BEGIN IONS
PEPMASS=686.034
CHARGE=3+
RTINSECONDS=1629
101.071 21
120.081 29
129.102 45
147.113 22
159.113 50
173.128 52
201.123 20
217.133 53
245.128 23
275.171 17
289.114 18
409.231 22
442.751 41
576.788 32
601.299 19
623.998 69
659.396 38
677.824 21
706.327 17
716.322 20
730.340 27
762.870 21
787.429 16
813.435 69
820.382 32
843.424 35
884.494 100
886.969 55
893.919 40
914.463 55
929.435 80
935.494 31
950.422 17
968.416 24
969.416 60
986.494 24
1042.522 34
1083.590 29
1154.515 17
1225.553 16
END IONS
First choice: SVPFGDELKAQPQGGGVTLR [90%]
Calculated mass: 2055.0749 Da; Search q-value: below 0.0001; From protein: Phosphoribosyl-AMP cyclohydrolase (hisI, B2UPH1); Species: Akkermansia muciniphila; Measured neutral mass: 2055.080 Da; Order taken from the database: S1-V2, G5-K9, A10-Q11, P12-R20
Interpreted peaks:
101.071: imm(Q)
120.081: imm(F)
159.113: a2
442.751: y9^2
623.998: y18^3
813.435: y16^2
884.494: y9
886.969: y17^2
935.494: y18^2
1083.590: y11
Probable co-eluting peptide: MAQQALESYGFK (2+), giving y1 147.113, y5 601.299, y6 730.340, y7 843.424, y8 914.463, y9 1042.522

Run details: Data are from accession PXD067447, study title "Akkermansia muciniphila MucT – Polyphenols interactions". In terms of species, the sample is from Akkermansia muciniphila ATCC BAA-835. Sample details: strain: MucT (ATCC BAA-835); material: cells; medium: basal medium; treatment: vehicle control; time: 21 h. Cleaved with trypsin. The fragmentation method was HCD, and the measurements were made on Orbitrap Exploris 480.